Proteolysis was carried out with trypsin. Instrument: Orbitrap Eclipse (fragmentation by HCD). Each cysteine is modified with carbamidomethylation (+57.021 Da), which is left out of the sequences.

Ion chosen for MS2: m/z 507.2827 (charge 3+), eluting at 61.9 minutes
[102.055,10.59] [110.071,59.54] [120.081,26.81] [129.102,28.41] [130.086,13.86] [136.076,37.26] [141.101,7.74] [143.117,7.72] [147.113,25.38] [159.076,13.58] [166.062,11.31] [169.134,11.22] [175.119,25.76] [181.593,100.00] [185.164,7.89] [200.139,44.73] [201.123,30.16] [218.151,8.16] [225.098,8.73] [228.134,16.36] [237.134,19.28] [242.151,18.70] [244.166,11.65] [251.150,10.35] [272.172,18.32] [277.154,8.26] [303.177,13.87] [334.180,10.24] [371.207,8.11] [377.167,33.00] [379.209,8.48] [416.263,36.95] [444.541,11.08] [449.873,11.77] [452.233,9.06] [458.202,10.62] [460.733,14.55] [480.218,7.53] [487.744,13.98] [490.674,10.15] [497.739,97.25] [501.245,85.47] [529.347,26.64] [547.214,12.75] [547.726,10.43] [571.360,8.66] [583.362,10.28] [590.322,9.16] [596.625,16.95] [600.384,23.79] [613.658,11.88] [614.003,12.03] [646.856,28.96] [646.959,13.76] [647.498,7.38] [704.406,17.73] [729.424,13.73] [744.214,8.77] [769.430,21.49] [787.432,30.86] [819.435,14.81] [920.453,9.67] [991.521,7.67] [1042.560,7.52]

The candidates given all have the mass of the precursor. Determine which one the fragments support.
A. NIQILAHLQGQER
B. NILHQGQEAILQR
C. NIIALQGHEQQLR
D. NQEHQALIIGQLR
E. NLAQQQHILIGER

B
Series b and y, matched ions: 3 for A, 12 for B, 5 for C, 2 for D and 3 for E.

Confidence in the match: secure, 99%
Fragment annotation: {"175.119": "y1", "303.177": "y2", "416.263": "y3", "529.347": "y4", "600.384": "y5", "729.424": "y6", "1042.560": "y9", "590.322": "y10++", "646.856": "y11++", "228.134": "b2", "920.453": "b8", "460.733": "b8++", "583.362": "y5-NH3", "487.744": "b9-NH3++", "200.139": "a2", "379.209": "int(LHQ)", "102.055": "E immonium", "110.071": "H immonium"}